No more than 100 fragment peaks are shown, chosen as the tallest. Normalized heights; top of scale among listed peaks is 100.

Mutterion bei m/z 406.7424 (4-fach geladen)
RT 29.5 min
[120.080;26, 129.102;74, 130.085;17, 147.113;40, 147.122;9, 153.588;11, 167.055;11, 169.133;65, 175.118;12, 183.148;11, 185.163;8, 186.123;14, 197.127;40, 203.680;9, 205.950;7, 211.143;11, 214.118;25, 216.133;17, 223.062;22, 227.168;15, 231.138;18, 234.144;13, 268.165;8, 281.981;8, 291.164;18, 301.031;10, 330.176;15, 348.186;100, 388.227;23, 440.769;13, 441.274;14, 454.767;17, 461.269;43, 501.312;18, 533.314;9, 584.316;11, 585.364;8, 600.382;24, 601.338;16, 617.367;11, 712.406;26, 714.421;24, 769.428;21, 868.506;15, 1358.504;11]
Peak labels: y1 +K at 147.113 | y2 +S at 234.144 | y3 +G at 291.164 | y4 +G at 348.186 | y5 +L at 461.269 | y5 2+ at 231.138 | y7 +GV at 617.367 | b5 at 584.316 | b6 +K at 712.406 | b8 2+ +PV at 454.767 | y1-H2O at 129.102 | y1-NH3 at 130.085 | y2-H2O at 216.133 | y4-H2O at 330.176
ID: RLQEGKPVVGVLGGSK
Estimated probability: 0.99
Modifications: none; Explained intensity: 45%; Bonds covered: 9 of 15; Organism: Nitrospira moscoviensis; Precursor neutral mass: 1622.940 Da

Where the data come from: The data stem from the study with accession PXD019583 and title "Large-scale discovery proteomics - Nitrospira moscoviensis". The sample derives from Nitrospira moscoviensis. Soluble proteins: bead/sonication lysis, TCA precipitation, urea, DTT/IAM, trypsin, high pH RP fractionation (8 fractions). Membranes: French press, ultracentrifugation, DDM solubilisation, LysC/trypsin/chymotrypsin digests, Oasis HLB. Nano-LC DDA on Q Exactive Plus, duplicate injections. Cleaved with trypsin.